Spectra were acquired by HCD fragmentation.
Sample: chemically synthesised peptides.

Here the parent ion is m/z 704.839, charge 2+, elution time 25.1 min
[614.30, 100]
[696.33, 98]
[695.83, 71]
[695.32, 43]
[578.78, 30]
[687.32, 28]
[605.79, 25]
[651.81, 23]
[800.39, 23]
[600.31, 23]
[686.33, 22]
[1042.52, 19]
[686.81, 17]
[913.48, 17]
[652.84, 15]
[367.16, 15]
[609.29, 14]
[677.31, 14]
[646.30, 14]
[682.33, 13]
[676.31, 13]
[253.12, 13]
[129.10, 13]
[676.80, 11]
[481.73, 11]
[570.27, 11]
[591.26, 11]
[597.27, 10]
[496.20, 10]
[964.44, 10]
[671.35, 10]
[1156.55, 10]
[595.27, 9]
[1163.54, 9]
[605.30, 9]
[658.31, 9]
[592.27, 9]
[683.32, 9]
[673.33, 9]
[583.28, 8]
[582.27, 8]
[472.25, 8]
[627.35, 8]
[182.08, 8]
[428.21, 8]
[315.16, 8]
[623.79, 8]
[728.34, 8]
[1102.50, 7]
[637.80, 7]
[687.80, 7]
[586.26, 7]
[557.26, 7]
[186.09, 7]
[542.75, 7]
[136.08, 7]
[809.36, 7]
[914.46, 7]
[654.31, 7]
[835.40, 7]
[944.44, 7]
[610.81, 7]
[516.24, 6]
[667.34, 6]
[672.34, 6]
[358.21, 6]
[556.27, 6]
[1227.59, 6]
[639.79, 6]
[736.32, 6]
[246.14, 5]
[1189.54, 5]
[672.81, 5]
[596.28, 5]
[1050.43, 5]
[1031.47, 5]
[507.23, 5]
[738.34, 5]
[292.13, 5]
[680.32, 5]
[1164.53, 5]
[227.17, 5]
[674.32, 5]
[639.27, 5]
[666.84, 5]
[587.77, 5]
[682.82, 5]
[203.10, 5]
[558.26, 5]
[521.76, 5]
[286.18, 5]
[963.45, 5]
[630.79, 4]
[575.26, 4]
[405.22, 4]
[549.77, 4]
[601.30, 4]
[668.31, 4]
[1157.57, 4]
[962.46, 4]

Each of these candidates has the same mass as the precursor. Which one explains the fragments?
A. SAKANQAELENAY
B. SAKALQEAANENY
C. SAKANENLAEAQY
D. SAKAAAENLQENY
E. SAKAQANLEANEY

Selected: A, SAKANQAELENAY. Matched b and y ions: 19 for A, 4 for B, 6 for C, 5 for D and 9 for E.

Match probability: 99%
Matched peaks:
614.30,b12++
696.33,precursor-NH3++
695.83,precursor-H2O++
578.78,b11++
605.79,b12-NH3++
800.39,b8
600.31,b6
1042.52,b10
913.48,b9
367.16,y3
609.29,y5
253.12,y2
570.27,b11-NH3++
496.20,y4
671.35,b7
1156.55,b11
605.30,b12-H2O++
592.27,y5-NH3
583.28,b6-NH3
472.25,b5
182.08,y1
428.21,int(LENA)
186.09,int(AN)
136.08,imm Y
809.36,y7
654.31,b7-NH3
358.21,b4
1227.59,b12
738.34,y6
521.76,b10++